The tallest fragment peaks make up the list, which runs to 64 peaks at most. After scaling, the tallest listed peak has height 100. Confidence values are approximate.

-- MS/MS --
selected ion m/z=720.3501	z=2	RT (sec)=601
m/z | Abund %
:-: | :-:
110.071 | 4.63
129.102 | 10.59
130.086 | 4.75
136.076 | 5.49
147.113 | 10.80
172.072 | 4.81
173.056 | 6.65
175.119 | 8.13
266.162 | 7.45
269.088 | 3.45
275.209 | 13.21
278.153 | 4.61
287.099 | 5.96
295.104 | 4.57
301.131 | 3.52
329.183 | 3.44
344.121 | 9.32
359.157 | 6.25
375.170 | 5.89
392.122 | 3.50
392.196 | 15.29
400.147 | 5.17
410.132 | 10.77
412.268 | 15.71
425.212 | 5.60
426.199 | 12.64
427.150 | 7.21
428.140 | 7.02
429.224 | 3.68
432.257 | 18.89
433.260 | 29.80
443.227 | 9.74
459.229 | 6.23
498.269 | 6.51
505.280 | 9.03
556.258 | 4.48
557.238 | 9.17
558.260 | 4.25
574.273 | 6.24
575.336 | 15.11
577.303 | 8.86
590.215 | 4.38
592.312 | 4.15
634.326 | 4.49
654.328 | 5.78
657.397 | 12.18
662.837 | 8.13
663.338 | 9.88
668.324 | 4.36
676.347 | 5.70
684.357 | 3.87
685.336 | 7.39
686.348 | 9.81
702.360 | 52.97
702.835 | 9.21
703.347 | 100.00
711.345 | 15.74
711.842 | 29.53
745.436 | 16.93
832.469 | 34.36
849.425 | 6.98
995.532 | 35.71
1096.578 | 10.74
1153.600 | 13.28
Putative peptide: DGNGTYSGIYHKK
Conf.: confident
Could also be: none close
PTMs: none | Molecular formula: C63H94N18O21 | Precursor error: +1.1 ppm | Share of listed intensity explained: 45% | Bond coverage: 11 of 12 | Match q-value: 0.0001 | Protein match: dUTP diphosphatase (dut, Q6LYB6) | Taxon: Methanococcus maripaludis | Precursor neutral mass: 1438.686 Da
Annotated peaks:
mz,ion
110.071,imm(H)
129.102,y1-H2O
130.086,y1-NH3
136.076,imm(Y)
147.113,y1
172.072,int GN
173.056,b2
266.162,int HK
269.088,b3-H2O
275.209,y2
287.099,b3
301.131,int YH
344.121,b4
412.268,y3
428.140,b5-NH3
429.224,int YHK
498.269,y8^2+
575.336,y4
577.303,y10^2+
634.326,y11^2+
654.328,y12-NH3^2+
662.837,y12^2+
663.338,y12^2+ isotope
711.345,prec-H2O^2+
711.842,prec-NH3^2+
745.436,y6
832.469,y7
995.532,y8
1096.578,y9
1153.600,y10

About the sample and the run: The study covers Nitratidesulfovibrio vulgaris str. Hildenborough and Methanococcus maripaludis S2. Recorded for this sample: treatment: monoculture; material: whole cells; medium: CCMA medium, anaerobic, 37 °C; time: stationary phase. The proteins were cleaved with trypsin. The spectra come from Orbitrap Exploris 480, and fragmentation was by HCD.